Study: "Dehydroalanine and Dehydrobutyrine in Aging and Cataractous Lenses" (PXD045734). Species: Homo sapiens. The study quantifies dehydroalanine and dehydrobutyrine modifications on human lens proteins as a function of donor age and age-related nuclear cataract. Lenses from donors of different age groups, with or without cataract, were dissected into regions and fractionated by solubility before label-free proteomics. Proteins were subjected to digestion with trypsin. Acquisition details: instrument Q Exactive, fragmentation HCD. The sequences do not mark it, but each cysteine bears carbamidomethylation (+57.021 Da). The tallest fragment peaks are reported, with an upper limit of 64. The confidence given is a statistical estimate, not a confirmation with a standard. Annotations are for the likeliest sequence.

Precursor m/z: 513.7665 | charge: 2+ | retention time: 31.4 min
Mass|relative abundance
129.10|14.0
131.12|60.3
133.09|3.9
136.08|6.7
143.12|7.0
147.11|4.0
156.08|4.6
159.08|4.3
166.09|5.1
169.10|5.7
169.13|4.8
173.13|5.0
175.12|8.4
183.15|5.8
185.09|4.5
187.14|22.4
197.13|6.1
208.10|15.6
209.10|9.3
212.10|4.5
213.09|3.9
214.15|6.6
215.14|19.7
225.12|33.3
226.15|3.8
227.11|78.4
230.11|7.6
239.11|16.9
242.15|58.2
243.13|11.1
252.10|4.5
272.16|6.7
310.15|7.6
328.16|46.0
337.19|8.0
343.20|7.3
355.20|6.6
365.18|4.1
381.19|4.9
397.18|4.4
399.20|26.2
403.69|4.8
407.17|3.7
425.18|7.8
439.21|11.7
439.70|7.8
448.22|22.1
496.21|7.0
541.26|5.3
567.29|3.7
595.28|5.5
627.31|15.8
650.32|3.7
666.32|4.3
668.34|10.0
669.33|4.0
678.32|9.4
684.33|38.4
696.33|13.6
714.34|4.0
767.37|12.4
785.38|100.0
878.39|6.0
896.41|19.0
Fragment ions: {"y2 +HA": 227.11, "y3 +T": 328.16, "y4 +A": 399.20, "y6 +LD": 627.31, "y7 +G": 684.33, "y8 +T": 785.38, "b2 +IQ": 242.15, "b3 +T": 343.20, "y2-H2O": 209.10, "y3-H2O": 310.15, "y4-H2O": 381.19, "y7-H2O": 666.32, "y8-H2O": 767.37, "y9-NH3": 896.41, "y9-H2O²⁺": 448.22, "b2-NH3": 225.12, "a2": 214.15, "int(TG)": 159.08, "int(QT-H2O)": 212.10, "int(QT)": 230.11, "int(TH)": 239.11, "int(TGL)": 272.16, "int(DATH)": 425.18}
Candidates, best first: {"IQTGLDATHA": "99%"}
Modified residues: none | Monoisotopic mass: 1025.5142 Da | Precursor mass error: +4.2 ppm | Explained intensity: 61% | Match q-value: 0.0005 | Species: Homo sapiens | Cleavage: one end was not made by the enzyme